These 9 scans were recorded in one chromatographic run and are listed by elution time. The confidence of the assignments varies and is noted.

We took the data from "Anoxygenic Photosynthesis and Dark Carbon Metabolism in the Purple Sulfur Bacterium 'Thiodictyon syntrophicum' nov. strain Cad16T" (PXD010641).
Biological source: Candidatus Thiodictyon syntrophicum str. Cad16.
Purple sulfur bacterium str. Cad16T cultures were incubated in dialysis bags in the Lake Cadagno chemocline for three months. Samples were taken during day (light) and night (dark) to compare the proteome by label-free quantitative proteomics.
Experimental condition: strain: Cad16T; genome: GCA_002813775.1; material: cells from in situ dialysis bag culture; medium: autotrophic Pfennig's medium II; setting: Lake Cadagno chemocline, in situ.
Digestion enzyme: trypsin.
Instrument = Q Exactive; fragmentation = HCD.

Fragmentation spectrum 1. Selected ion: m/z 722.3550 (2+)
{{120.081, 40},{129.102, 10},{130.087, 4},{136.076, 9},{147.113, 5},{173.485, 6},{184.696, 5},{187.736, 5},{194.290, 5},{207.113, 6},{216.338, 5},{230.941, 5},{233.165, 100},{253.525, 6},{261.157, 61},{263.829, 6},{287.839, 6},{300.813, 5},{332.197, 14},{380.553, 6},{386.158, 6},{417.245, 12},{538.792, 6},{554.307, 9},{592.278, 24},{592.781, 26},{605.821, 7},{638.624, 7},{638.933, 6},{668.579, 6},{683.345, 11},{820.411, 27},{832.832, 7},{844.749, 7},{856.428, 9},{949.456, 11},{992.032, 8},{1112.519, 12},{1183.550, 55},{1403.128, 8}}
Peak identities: Imm-F at 120.081, y1-H2O at 129.102, y1-NH3 at 130.087, Imm-Y at 136.076, y1 at 147.113, a2 at 233.165, b2 at 261.157, b3 at 332.197, y5 at 417.245, y6 at 554.307, b10++ at 592.278, b10++ M+1 at 592.781, y7 at 683.345, y8 at 820.411, y9 at 949.456, y10 at 1112.519, b10 at 1183.550
Leading candidate: FIAYEHEHGVGGK
Chance of being right: 99%
Bond coverage: 9 of 12

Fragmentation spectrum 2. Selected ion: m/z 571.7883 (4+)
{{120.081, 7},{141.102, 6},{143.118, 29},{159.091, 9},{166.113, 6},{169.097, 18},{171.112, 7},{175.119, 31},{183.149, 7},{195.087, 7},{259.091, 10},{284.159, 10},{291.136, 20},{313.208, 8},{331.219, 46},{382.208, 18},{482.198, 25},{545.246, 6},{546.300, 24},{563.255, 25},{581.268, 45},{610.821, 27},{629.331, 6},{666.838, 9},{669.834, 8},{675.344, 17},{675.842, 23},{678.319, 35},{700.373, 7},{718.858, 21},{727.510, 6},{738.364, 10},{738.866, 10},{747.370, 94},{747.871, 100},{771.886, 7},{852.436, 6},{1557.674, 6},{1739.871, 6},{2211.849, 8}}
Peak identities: Imm-F at 120.081, a2 at 143.118, y2++ at 166.113, b2 at 171.112, y1 at 175.119, internal GH at 195.087, internal EE at 259.091, b6++ at 291.136, y2-H2O at 313.208, y2 at 331.219, y9++ at 546.300, b6-H2O at 563.255, b6 at 581.268, y10++ at 610.821, y5-NH3 at 629.331, y11++ at 675.344, y11++ M+1 at 675.842, b7 at 678.319, y6-NH3 at 700.373, y12++ at 718.858, y13-H2O++ at 738.364, y13-H2O++ M+1 at 738.866, y13++ at 747.370, y13++ M+1 at 747.871, y15++ at 852.436
Leading candidate: VAGHTDPIGSEEFNLALSDRR
Chance of being right: 99%
Bond coverage: 10 of 20

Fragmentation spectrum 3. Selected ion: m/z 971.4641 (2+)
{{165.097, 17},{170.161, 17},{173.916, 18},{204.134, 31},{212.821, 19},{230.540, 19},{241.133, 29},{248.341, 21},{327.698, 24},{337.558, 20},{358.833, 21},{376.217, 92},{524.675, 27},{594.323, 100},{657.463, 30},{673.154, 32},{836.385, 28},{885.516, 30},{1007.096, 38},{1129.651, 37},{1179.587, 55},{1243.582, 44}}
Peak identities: y2 at 204.134, y4 at 376.217, y6 at 594.323, y13-CH4SO at 1179.587, y13 at 1243.582
Leading candidate: WVENGIGM(ox)AGM(ox)GIAFATGK
Chance of being right: 60%

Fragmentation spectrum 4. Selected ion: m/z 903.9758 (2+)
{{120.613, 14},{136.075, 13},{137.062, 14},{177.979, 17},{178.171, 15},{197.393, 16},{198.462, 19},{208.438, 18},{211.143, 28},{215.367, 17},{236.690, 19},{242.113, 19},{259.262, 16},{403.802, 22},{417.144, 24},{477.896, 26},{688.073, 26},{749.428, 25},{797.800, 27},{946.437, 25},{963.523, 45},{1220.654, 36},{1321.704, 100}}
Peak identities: b2 at 211.143, internal PSG at 242.113, y6 at 749.428, y8 at 963.523, y11 at 1220.654, y12 at 1321.704
Leading candidate: LPSGMTGTVVDVQVFTR
Chance of being right: 90%
Bond coverage: 5 of 16

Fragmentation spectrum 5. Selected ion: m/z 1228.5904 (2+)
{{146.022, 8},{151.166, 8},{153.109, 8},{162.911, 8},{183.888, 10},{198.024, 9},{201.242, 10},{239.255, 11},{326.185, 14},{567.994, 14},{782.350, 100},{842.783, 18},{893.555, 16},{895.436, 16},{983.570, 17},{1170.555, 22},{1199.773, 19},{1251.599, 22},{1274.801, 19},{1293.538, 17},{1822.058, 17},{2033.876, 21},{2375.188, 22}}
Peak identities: y7 at 782.350, y8 at 895.436, y12 at 1251.599
Leading candidate: AAGM(ox)TDIETVTVAGLDIPGYM(ox)NGK
Chance of being right: 60%

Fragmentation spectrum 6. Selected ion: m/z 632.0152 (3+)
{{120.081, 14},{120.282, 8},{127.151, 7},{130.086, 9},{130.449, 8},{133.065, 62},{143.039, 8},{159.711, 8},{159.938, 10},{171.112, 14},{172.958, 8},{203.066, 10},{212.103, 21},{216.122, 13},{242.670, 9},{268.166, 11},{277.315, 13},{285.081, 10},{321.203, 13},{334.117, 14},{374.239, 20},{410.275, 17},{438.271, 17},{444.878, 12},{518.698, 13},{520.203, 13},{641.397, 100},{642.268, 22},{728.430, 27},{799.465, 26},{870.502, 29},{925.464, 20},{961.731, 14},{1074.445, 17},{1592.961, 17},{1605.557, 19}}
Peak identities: y1-NH3 at 130.086, internal LG at 171.112, b2 at 203.066, internal PN at 212.103, internal PGL at 268.166, y7++ at 321.203, y4 at 374.239, internal PNLL at 438.271, y7 at 641.397, b6 at 642.268, y8 at 728.430, y9 at 799.465, y10 at 870.502, b9 at 925.464
Leading candidate: SDDPNLLLGVAASPGLAVGK
Chance of being right: 90%
Bond coverage: 8 of 19

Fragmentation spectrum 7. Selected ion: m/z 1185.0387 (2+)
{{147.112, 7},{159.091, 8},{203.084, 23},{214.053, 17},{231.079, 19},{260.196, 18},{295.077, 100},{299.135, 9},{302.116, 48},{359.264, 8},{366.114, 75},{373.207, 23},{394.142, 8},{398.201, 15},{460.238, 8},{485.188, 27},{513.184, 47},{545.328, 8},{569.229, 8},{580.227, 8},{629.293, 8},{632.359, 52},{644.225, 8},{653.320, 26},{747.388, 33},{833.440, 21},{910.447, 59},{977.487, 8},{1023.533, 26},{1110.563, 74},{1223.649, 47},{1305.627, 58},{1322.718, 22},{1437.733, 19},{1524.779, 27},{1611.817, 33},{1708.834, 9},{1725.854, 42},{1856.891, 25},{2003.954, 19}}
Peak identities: y1 at 147.112, b2-CH4SO at 231.079, y2 at 260.196, b2 at 295.077, b3-CH4SO at 302.116, y3 at 359.264, b3 at 366.114, a4 at 485.188, b4 at 513.184, y5 at 545.328, b5-CH4SO at 580.227, y6 at 632.359, b5 at 644.225, y7 at 747.388, y8 at 910.447, y9 at 1023.533, y10 at 1110.563, y11 at 1223.649, y12 at 1322.718, y13 at 1437.733, y14 at 1524.779, y15 at 1611.817, y16-NH3 at 1708.834, y16 at 1725.854, y17 at 1856.891, y18 at 2003.954
Leading candidate: M(ox)M(ox)AFMNSSDVLSLYDSGEVIK
Chance of being right: 99%
Bond coverage: 18 of 20

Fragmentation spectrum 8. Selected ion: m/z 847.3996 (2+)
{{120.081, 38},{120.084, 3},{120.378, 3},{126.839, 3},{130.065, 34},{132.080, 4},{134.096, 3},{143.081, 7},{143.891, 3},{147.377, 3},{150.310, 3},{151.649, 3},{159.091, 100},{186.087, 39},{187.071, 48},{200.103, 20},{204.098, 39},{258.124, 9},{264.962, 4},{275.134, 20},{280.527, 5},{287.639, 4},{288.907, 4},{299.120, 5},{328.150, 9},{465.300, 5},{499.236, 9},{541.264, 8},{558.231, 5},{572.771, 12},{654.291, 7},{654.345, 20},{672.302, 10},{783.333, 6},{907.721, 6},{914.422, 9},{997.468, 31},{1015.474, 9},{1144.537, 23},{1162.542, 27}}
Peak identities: Imm-F at 120.081, internal AA at 143.081, Imm-W at 159.091, y2-H2O at 186.087, y2-NH3 at 187.071, internal AQ at 200.103, y2 at 204.098, internal WA at 258.124, y3 at 275.134, internal PET at 328.150, internal PETAAA at 541.264, b7 at 654.345, b9 at 914.422, b10-H2O at 997.468, b10 at 1015.474, b11-H2O at 1144.537, b11 at 1162.542
Leading candidate: LPETAAAMETFWAAQG
Chance of being right: 90%
Bond coverage: 6 of 15

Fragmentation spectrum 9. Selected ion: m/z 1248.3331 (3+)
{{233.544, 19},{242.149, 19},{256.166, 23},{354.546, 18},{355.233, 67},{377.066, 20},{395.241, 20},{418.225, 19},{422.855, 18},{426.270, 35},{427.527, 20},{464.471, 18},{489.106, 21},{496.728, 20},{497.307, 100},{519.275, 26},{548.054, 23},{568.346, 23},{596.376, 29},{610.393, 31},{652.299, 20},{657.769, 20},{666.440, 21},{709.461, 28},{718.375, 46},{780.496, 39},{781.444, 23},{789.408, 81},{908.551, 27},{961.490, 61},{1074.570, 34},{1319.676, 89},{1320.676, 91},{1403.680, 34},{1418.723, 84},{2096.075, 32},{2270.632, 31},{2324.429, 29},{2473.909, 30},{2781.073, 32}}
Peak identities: b3 at 242.149, internal AAL at 256.166, b4 at 355.233, y4 at 418.225, y5 at 519.275, b7 at 596.376, b8 at 709.461, y7 at 718.375, b9 at 780.496, y8 at 789.408, b10 at 908.551, y10 at 961.490, y11 at 1074.570, y14 at 1319.676, y14 M+1 at 1320.676
Leading candidate: VAALVAALAQPPLHTLDQDASDLLGSTLTAAAQTAAEK
Chance of being right: 90%
Bond coverage: 13 of 37